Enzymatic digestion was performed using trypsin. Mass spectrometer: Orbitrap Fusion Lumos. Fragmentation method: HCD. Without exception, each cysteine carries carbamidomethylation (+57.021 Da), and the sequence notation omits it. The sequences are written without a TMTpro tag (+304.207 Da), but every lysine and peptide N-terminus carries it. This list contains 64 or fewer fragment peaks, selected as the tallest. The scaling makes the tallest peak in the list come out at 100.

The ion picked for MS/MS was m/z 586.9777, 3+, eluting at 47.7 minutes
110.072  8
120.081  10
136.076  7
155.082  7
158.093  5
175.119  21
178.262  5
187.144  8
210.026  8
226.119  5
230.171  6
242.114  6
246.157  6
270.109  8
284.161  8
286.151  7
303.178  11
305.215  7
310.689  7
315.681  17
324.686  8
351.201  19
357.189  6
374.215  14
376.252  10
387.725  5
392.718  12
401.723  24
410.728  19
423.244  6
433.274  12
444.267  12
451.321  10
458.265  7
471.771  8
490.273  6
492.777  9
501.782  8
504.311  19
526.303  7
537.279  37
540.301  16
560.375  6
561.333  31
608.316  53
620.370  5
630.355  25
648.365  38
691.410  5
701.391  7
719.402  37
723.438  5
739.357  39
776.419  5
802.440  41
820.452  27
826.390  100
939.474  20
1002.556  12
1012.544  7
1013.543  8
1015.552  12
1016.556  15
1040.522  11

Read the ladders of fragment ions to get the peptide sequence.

In neutral form, the 3+ precursor at m/z 586.9777 has a mass of 1757.911 Da.

y ladder as read from the C-terminus, with water plus a proton (19.018) as the base:
y1 175.119: +156.101 = R
y2 246.157: +71.038 = A
y3 303.178: +57.021 = G
y4 374.215: +71.037 = A
y5 537.279: +163.064 = Y
y6 608.316: +71.037 = A
y7 739.357: +131.041 = M
y8 826.390: +87.033 = S
y9 939.474: +113.084 = L/I
y10 1040.522: +101.048 = T
Beyond the last y ion, up to the whole peptide (MH+): 718.40 = an unresolved gap

b series, read from the N-terminus, starting from a proton (1.007):
b1 376.252: +375.245 = A with the terminal +304.21
b2 433.274: +57.022 = G
b3 504.311: +71.037 = A
b4 561.333: +57.022 = G
b5 648.365: +87.032 = S
b6 719.402: +71.037 = A
b7 820.452: +101.050 = T

Peptide: AGAGSATLSMAYAGAR | calculated mass: 1757.906 Da. Note that the steps do not separate L from I.

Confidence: high, 99%
Labelled peaks:
immonium Y 136.08
y1-NH3 158.09
y1 175.12
y2 246.16
y3-NH3 286.15
y3 303.18
intact tag 305.22
y4-NH3 357.19
y4 374.22
b1 376.25
b2 433.27
b3 504.31
y5 537.28
b4 561.33
y6 608.32
a5 620.37
b5-H2O 630.36
b5 648.37
a6 691.41
b6-H2O 701.39
b6 719.40
y7 739.36
b7-H2O 802.44
b7 820.45
y8 826.39
y9 939.47
b9-H2O 1002.56
y10 1040.52